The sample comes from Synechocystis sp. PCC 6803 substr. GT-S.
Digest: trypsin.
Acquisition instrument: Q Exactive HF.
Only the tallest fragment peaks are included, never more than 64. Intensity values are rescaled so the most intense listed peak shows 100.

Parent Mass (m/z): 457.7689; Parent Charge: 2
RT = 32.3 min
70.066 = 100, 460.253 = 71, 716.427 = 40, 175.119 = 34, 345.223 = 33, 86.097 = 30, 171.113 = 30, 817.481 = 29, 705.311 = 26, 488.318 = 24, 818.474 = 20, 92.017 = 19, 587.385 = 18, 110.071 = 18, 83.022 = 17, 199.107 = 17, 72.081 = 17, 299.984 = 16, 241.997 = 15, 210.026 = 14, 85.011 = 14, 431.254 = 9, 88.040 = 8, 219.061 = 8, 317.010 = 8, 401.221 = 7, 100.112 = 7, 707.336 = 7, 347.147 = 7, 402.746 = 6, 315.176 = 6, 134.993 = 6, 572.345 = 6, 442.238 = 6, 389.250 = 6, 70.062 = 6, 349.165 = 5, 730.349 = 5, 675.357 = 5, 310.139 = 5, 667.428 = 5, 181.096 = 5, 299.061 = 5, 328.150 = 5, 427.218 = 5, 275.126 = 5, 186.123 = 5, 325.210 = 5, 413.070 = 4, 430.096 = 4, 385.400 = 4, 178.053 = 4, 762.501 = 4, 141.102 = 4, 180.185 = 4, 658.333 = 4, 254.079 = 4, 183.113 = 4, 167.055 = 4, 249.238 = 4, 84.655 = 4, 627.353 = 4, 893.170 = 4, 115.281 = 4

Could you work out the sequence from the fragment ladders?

Precursor m/z = 457.7689, charge = 2+, neutral mass = 913.523 Da.

y series, C-terminal residue first, counted from water plus a proton (19.018):
y1 175.119: +156.101 = R
y3 389.250: +214.131 = a gap that could be L/I + T
y4 488.318: +99.068 = V
y5 587.385: +99.067 = V
y6 716.427: +129.042 = E
y7 817.481: +101.054 = T
Between the last y ion and the whole peptide (MH+): 97.05 = P

b ladder as read from the N-terminus, with a proton (1.007) as the base:
b2 199.107: +198.100 = a gap that could be P + T
b3 328.150: +129.043 = E
b4 427.218: +99.068 = V

These singly charged ions give only part of the sequence: PTEVV[gap 214.131]R.

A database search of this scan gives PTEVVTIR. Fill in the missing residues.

TI weighs 214.132, for the gap of 214.131.
Whole peptide: calculated 913.523 Da, measured 913.523.

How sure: 99%
Annotated peaks: P immonium = 70.07, y6 = 716.43, y1 = 175.12, L/I immonium = 86.10, a2 = 171.11, y7 = 817.48, y4 = 488.32, y5 = 587.39, b2 = 199.11, V immonium = 72.08, y3 = 389.25, b3-H2O = 310.14, b2-H2O = 181.10, b3 = 328.15, b4 = 427.22